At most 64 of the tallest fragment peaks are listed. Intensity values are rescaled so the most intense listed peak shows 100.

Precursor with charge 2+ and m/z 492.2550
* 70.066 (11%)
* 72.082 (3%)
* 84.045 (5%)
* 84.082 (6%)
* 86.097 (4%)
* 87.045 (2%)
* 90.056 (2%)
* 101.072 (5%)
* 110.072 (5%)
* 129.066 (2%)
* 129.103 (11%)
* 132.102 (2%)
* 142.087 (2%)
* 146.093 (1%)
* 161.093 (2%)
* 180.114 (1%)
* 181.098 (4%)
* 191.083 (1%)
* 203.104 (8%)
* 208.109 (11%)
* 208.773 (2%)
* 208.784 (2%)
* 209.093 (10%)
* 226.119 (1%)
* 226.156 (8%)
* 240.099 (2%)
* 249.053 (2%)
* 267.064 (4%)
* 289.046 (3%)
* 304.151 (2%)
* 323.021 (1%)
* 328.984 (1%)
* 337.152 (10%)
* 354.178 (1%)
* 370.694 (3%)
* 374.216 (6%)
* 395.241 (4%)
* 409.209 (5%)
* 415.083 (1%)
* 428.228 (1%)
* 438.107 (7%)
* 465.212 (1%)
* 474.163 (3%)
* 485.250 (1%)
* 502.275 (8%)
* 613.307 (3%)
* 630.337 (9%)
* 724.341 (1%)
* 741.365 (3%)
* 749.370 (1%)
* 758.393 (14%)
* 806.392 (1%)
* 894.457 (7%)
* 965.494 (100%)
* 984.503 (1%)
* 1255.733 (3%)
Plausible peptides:
1. QPQQQRGAA - very high
Modified residues: none
Molecular formula: C39H66N16O14
Calculated monoisotopic mass: 982.4944 Da
Backbone bonds with an ion: 7 of 8
Protein: Heterogeneous nuclear ribonucleoprotein U (HNRNPU, Q00839)
Location: 172-180
Organism: Homo sapiens
Stretches of unproven order: R6-G7
Peak labels: 70.066 = imm P, 84.045 = imm Q-NH3, 90.056 = y_1+, 101.072 = a_1+, 161.093 = y_2+, 208.109 = b_2-H2O+, 209.093 = b_2-NH3+, 226.119 = b_2+, 337.152 = b_3-NH3+, 354.178 = b_3+, 374.216 = y_4+, 428.228 = y_8++, 465.212 = b_4-NH3+, 485.250 = y_5-NH3+, 502.275 = y_5+, 613.307 = y_6-NH3+, 630.337 = y_6+, 741.365 = y_7-NH3+, 749.370 = b_6-NH3+, 758.393 = y_7+, 806.392 = b_7-NH3+, 894.457 = b_8+

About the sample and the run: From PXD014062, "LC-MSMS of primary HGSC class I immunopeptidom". The sample material stems from Homo sapiens. Recorded for this sample: material: ovarian tumor tissue; clinical group: high-grade serous ovarian carcinoma; extract: MHC class I immunoprecipitated peptides (W6/32). Protease treatment was omitted before the peptides were measured. Mass spectrometer used: Q Exactive HF.